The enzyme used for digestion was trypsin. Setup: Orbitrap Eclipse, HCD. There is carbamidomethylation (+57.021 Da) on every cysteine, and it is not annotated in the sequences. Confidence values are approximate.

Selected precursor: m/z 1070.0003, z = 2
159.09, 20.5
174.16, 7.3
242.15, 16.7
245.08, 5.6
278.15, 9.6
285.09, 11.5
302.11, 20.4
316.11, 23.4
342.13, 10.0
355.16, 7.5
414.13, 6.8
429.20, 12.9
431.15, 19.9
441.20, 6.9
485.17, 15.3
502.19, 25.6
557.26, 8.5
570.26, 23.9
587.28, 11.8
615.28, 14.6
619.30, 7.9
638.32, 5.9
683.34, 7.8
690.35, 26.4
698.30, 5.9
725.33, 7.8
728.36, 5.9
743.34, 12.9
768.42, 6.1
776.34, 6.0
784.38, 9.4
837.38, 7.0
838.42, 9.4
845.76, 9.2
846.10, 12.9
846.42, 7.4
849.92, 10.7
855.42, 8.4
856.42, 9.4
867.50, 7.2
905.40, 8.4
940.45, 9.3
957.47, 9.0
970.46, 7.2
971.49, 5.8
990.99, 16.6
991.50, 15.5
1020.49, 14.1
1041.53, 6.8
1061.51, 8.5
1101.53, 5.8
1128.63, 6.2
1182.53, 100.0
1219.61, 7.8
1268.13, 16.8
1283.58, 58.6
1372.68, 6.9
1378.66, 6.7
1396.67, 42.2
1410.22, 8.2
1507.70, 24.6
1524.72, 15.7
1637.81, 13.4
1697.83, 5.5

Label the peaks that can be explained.
| m/z | ion |
|---|---|
| 278.15 | y2 |
| 570.26 | y4 |
| 683.34 | y5 |
| 784.38 | y6 |
| 855.42 | y7 |
| 970.46 | y8 |
| 1182.53 | y10 |
| 1283.58 | y11 |
| 1396.67 | y12 |
| 1524.72 | y13 |
| 1637.81 | y14 |
| 302.11 | b2 |
| 431.15 | b3 |
| 502.19 | b4 |
| 615.28 | b5 |
| 743.34 | b6 |
| 856.42 | b7 |
| 957.47 | b8 |
| 1378.66 | y12-H2O |
| 1507.70 | y13-NH3 |
| 846.42 | y15-NH3++ |
| 725.33 | b6-H2O |
| 838.42 | b7-H2O |
| 940.45 | b8-NH3 |
| 587.28 | a5 |
| 242.15 | int. LQ |
| 245.08 | int. DE |
| 316.11 | int. DEA |
| 429.20 | int. DEAL |
| 159.09 | imm. W |

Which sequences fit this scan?
WDEALQLTPDDATLYEMK, 99%

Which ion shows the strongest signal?
That peak, m/z 1182.53, is y10: the last 10 residues (PDDATLYEMK), charge 1+.

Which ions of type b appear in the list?
b2, b3, b4, b5, b6, b7 and b8.